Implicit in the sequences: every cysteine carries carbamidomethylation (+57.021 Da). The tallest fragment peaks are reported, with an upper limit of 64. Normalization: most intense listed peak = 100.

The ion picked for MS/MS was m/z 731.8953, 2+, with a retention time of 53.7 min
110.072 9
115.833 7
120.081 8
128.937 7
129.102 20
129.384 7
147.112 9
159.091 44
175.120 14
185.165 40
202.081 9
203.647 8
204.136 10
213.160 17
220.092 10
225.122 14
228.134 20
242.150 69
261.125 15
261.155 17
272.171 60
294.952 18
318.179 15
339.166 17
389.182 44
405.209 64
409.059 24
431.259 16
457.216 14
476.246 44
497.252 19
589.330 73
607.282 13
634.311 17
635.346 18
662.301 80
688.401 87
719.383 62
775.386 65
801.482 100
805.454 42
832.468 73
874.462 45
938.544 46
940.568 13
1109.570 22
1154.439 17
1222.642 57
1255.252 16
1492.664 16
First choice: (pyro)-QINWHLVLASNGK
Posterior probability: 99%
Not ruled out: n/a
Chemical formula: C67H103N19O18
Calculated monoisotopic mass: 1461.7728 Da
Source protein: NBAS subunit of NRZ tethering complex (NBAS, A2RRP1)
Neutral mass: 1461.776 Da
Order not shown by the fragments: Q1-I2
Annotated peaks: 147.11 [y1+], 204.14 [y2+], 318.18 [y3+], 405.21 [y4+], 476.25 [y5+], 589.33 [y6+], 688.40 [y7+], 801.48 [y8+], 938.54 [y9+], 225.12 [b2+], 339.17 [b3+], 662.30 [b5+], 775.39 [b6+], 874.46 [b7+], 129.10 [y1-H2O+], 634.31 [a5+], 185.17 [internal-LV-CO], 202.08 [internal-SN], 213.16 [internal-LV], 228.13 [internal-IN], 110.07 [H immonium], 159.09 [W immonium]

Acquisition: Sample source (organism): Homo sapiens. Proteins were subjected to digestion with trypsin. Precursors were fragmented using HCD.